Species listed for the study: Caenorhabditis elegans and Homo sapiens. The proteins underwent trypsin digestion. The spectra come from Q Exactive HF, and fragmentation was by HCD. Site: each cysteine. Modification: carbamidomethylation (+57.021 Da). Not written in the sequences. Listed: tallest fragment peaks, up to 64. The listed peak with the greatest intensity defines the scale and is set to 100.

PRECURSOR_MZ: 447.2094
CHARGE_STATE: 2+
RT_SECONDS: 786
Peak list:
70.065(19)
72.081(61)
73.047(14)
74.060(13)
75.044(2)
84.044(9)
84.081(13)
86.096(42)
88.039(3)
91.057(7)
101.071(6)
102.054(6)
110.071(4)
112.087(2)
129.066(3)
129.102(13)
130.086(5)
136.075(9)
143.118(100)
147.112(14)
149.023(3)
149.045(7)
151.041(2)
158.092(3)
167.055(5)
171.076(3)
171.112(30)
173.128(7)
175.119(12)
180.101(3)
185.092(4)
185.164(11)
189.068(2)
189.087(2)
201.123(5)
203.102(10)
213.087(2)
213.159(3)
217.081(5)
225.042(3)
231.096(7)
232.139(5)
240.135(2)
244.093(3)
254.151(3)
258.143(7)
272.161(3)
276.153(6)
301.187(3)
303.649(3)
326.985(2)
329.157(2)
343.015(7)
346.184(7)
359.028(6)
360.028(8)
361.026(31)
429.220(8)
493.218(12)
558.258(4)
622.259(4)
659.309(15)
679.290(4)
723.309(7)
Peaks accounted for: y1 175.119, y2 232.139, y3 346.184, y4 493.218, y5 622.259, y6 723.309, b2 171.112, b3 272.161, y1-NH3 158.092, y3-NH3 329.157, y4-CH4SO 429.220, y5-CH4SO 558.258, y6-CH4SO 659.309, b3-H2O 254.151, a2 143.118, imm(V) 72.081, imm(T) 74.060, imm(E-H2O) 84.044, imm(E) 102.054, imm(R-NH3) 112.087
Ranking:
#1 AVTEM(+15.99)NGR (confidence 99%)
PTMs: oxidation on M5
Calculated mass: 892.4073 Da
Precursor mass error: -3.4 ppm
Intensity explained: 49%
Bonds covered: 6 of 7
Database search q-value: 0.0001